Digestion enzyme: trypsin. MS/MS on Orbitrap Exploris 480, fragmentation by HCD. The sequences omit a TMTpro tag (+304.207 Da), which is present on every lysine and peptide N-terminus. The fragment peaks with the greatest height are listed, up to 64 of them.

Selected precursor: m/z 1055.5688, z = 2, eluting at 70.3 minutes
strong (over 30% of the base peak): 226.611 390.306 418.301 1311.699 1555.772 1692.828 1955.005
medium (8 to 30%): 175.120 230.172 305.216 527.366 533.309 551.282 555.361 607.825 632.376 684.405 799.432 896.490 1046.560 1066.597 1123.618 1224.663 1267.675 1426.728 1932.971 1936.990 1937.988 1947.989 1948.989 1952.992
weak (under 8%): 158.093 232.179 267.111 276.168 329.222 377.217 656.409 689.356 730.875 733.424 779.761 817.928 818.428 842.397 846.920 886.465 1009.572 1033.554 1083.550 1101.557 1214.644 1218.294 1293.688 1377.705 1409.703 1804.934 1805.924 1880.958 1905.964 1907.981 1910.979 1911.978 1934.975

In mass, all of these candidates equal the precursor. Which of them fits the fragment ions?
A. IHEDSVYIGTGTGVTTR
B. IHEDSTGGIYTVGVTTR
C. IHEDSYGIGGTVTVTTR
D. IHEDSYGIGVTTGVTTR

The answer is B.

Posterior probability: 99%
Interpreted peaks: y1-NH3 = 158.09, y1 = 175.12, internal HE = 267.11, y2 = 276.17, tag ion = 305.22, y3 = 377.22, a1 = 390.31, b1 = 418.30, a2 = 527.37, y5 = 533.31, b8^2 = 551.28, b2 = 555.36, b9^2 = 607.83, y6 = 632.38, a3 = 656.41, b3 = 684.41, b10^2 = 689.36, b11-H2O^2 = 730.88, y7 = 733.42, b4 = 799.43, b13^2 = 817.93, b13^2 isotope = 818.43, y16^2 = 846.92, b5 = 886.47, y8 = 896.49, y9 = 1009.57, prec-H2O^2 = 1046.56, y10 = 1066.60, b8-H2O = 1083.55, b8 = 1101.56, y11 = 1123.62, b9 = 1214.64, y12 = 1224.66, y13-H2O = 1293.69, y13 = 1311.70, b10 = 1377.71, y14-NH3 = 1409.70, y14 = 1426.73, y15 = 1555.77, y16 = 1692.83